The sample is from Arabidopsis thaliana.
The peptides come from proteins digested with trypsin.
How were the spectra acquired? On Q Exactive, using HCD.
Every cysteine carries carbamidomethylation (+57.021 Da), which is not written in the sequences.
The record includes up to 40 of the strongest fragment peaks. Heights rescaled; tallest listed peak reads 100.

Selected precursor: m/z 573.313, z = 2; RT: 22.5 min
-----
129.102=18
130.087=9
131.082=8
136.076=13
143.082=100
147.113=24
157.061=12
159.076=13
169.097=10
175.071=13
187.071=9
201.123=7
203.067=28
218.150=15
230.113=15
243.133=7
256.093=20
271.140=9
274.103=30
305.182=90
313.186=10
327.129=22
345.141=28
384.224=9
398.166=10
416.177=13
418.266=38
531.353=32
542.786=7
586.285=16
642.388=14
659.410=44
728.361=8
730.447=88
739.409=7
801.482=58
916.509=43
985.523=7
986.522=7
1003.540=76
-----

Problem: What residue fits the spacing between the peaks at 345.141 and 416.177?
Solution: Between the peaks lies a gap of 71.036, matching alanine (A), for which the residue mass is 71.037.

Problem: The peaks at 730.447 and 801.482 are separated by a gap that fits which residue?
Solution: A residue mass of 71.037, that of alanine (A), matches the observed gap of 71.035.

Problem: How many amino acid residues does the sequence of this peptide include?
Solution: 12 residues in total.

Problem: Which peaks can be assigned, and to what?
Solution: {"129.102": "y1-H2O", "130.087": "y1-NH3", "131.082": "int AS-CO", "143.082": "b2", "147.113": "y1", "159.076": "int AS", "175.071": "int SD-CO", "187.071": "int DA", "201.123": "y2-NH3", "203.067": "int SD", "218.150": "y2", "230.113": "b3", "256.093": "int ASD-H2O", "271.140": "int AAQ", "274.103": "int ASD", "305.182": "y3", "313.186": "int AQL", "327.129": "b4-H2O", "345.141": "b4", "384.224": "int AAQL", "398.166": "b5-H2O", "416.177": "b5", "418.266": "y4", "531.353": "y5", "642.388": "y6-NH3", "659.410": "y6", "728.361": "b8", "730.447": "y7", "801.482": "y8", "916.509": "y9", "985.523": "y10-H2O", "986.522": "y10-NH3", "1003.540": "y10"}

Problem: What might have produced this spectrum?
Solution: AASDAAQLISAK
Posterior probability: 0.99

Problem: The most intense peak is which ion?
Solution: The peak at m/z 143.082 comes from b2, that is, the first 2 residues (AA), charge 1+.

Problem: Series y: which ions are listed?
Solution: y1, y2, y3, y4, y5, y6, y7, y8, y9 and y10.

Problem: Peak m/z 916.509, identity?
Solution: Identity of m/z 916.509: y9 - the last 9 residues (DAAQLISAK), charge 1+.